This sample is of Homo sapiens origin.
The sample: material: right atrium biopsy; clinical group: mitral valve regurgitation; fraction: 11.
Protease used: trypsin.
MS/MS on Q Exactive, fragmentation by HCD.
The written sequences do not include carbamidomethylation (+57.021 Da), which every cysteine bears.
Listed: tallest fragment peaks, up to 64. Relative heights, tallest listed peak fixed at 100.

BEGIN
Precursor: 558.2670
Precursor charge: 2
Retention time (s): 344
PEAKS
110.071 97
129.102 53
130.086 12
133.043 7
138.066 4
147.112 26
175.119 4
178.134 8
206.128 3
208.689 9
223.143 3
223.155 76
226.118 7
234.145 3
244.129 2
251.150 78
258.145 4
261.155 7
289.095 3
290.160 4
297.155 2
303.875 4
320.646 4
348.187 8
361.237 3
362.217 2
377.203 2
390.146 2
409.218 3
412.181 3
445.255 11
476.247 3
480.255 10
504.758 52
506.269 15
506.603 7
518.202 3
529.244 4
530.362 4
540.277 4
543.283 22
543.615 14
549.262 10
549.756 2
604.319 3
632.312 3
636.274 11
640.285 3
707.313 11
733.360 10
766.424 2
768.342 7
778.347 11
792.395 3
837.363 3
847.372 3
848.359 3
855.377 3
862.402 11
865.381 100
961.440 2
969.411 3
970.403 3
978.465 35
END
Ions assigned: 147.112 [y1 +K], 261.155 [y2 +N], 348.187 [y3 +S], 476.247 [y4 +Q], 636.274 [y5 +C], 707.313 [y6 +A], 778.347 [y7 +A], 865.381 [y8 +S], 978.465 [y9 +L], 251.150 [b2 +HL], 409.218 [b4 +SA], 480.255 [b5 +A], 640.285 [b6 +C], 320.646 [b6++], 768.342 [b7 +Q], 855.377 [b8 +S], 969.411 [b9 +N], 129.102 [y1-H2O], 130.086 [y1-NH3], 244.129 [y2-NH3], 847.372 [y8-H2O], 848.359 [y8-NH3], 961.440 [y9-NH3], 837.363 [b8-H2O], 223.155 [a2], 549.262 [prec-H2O++], 549.756 [prec-NH3++], 289.095 [int. CQ], 390.146 [int. SAAC], 110.071 [imm. H], 133.043 [imm. C(cam)]
ID: HLSAACQSNK, probability 0.99
Formula: C44H74N16O16S | Calculated monoisotopic mass: 1114.5189 Da | Error: +0.5 ppm | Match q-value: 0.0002 | Protein: Ras-specific guanine nucleotide-releasing factor RalGPS2 (RALGPS2, Q86X27) | Position in protein: 563-572 | Protein's organism: Homo sapiens | Observed mass: 1114.519 Da | Order not shown by the fragments: none